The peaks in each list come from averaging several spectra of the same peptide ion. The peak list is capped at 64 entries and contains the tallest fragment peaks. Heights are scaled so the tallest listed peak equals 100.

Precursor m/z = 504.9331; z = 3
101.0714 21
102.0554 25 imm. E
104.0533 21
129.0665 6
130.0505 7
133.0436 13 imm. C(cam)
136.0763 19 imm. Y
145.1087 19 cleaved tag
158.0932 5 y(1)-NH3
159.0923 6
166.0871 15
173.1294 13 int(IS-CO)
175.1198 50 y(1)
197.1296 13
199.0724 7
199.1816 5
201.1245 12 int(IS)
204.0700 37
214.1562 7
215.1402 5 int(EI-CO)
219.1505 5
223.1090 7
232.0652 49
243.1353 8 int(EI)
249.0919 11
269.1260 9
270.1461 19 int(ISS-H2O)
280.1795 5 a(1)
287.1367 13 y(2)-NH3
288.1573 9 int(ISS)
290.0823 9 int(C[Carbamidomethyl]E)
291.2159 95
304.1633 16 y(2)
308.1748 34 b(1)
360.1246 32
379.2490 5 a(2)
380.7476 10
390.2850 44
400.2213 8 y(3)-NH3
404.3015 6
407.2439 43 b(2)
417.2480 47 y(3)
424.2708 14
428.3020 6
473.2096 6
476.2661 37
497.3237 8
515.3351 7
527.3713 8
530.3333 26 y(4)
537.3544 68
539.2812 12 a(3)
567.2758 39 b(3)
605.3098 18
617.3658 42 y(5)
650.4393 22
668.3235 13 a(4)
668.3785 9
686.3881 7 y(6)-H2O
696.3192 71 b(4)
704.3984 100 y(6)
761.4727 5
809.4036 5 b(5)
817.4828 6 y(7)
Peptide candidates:
  [iTRAQ4plex]-YVC[Carbamidomethyl]EISSLIER [secure]
PTMs: an iTRAQ 4-plex tag on the N-terminus and carbamidomethylation on C3
Elemental formula: C63[13C]3H109N16[15N]O21S
Share of listed intensity explained: 53%
Order taken from the database: none

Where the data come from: The sample analysed here came from Plasmodium falciparum. Fragmentation was carried out by HCD.